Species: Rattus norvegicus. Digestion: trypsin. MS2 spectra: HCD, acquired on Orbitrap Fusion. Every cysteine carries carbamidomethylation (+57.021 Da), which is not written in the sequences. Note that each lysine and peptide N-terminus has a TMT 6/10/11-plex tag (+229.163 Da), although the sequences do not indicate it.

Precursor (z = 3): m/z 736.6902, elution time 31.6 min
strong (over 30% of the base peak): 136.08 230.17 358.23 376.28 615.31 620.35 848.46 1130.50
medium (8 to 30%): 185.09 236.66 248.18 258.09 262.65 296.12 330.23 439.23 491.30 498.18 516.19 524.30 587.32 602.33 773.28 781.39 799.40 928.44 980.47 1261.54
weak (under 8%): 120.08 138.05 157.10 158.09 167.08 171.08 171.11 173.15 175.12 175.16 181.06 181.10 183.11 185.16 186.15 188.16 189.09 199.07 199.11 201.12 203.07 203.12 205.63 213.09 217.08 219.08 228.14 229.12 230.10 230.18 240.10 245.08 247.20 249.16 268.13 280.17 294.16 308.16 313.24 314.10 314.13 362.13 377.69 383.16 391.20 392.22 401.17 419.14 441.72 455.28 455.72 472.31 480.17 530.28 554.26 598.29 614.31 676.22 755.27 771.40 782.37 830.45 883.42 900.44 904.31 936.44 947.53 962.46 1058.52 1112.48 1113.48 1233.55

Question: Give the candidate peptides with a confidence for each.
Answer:
1. QPCPSESDMVIDEDK: 99%

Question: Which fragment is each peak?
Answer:
mz,ion
376.28,y1
491.30,y2
620.35,y3
848.46,y5
947.53,y6
358.23,b1
455.28,b2
615.31,b3
799.40,b5
928.44,b6
1130.50,b8
1261.54,b9
602.33,y3-H2O
830.45,y5-H2O
598.29,b3-NH3
781.39,b5-H2O
782.37,b5-NH3
1112.48,b8-H2O
1113.48,b8-NH3
330.23,a1
587.32,a3
771.40,a5
900.44,a6
1233.55,a9
157.10,internal-PS-CO
167.08,internal-PS-H2O
185.09,internal-PS
189.09,internal-SE-CO
199.07,internal-SE-H2O
201.12,internal-ID-CO
203.07,internal-SD
217.08,internal-SE
229.12,internal-ID
230.10,internal-PC-CO
245.08,internal-DE
258.09,internal-PC
296.12,internal-PSE-H2O
314.13,internal-PSE
401.17,internal-PSES
419.14,internal-SESD
516.19,internal-PSESD
230.17,cleaved tag

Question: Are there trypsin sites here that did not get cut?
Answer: No missed sites.

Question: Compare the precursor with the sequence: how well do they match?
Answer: We calculate m/z 736.6903, so the error is -0.2 ppm.

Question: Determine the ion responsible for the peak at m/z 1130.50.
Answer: The signal at m/z 1130.50 corresponds to b8, namely the first 8 residues (QPCPSESD), charge 1+.